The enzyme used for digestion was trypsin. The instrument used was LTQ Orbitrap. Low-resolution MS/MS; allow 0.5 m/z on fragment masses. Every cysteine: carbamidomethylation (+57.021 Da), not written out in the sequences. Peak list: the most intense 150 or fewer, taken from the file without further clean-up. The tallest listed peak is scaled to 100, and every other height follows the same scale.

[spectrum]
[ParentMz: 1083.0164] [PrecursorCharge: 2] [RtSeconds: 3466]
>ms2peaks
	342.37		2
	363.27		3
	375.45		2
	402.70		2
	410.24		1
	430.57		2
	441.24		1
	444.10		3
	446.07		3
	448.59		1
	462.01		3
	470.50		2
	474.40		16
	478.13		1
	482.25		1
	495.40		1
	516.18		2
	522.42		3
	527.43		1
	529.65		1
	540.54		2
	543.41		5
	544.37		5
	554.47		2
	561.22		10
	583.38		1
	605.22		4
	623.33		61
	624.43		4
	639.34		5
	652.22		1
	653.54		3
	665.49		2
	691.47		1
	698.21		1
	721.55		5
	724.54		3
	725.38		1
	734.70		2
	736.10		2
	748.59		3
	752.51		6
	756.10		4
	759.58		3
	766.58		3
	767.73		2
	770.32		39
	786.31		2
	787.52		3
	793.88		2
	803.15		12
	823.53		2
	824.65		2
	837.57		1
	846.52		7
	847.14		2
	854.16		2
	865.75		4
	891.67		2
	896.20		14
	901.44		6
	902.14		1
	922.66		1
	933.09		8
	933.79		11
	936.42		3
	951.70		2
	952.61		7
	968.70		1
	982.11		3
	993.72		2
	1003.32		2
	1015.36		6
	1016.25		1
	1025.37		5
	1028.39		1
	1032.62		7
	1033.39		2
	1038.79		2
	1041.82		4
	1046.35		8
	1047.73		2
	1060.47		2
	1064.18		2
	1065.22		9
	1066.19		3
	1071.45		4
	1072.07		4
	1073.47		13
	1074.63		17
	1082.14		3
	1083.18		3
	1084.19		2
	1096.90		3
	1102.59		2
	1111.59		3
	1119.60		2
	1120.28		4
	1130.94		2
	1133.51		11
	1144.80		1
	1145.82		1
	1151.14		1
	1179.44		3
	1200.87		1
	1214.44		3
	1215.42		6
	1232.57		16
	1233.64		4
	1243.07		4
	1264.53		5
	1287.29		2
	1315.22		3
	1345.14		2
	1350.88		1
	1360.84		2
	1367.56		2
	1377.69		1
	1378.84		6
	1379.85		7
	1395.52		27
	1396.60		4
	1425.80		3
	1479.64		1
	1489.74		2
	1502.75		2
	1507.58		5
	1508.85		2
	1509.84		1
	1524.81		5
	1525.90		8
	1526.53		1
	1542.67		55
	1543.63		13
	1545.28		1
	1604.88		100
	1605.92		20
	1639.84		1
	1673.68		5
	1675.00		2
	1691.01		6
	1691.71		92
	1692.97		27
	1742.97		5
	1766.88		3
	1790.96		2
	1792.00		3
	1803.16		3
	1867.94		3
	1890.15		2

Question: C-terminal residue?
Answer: The residue is lysine (K).

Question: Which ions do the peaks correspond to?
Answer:
  363.27 y3
  474.40 b4
  561.22 b5
  605.22 y5-18
  623.33 y5
  624.43 y5 M+1
  770.32 y6
  803.15 y14^2
  896.20 y16^2
  901.44 b9
  933.09 y7
  1015.36 b10-17
  1016.25 b10-17 M+1
  1032.62 b10
  1046.35 y8
  1119.60 b11
  1133.51 y9
  1214.44 b12-18
  1232.57 b12
  1233.64 b12 M+1
  1264.53 y10
  1395.52 b13
  1396.60 b13 M+1
  1507.58 y13
  1524.81 b14-18
  1542.67 b14
  1543.63 b14 M+1
  1604.88 y14
  1605.92 y14 M+1
  1673.68 y15-18
  1691.71 y15

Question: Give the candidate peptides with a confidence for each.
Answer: FNIVSPGADMSIYFPYSEK
Probability: 99%

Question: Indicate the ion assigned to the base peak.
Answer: The ion at m/z 1604.88 is y14, corresponding to the last 14 residues (PGADMSIYFPYSEK), charge 1+.

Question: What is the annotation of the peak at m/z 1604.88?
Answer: m/z 1604.88 is y14: the last 14 residues (PGADMSIYFPYSEK), charge 1+.

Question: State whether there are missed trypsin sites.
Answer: There are none.

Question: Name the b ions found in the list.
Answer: b4, b5, b9, b10, b11, b12, b13 and b14.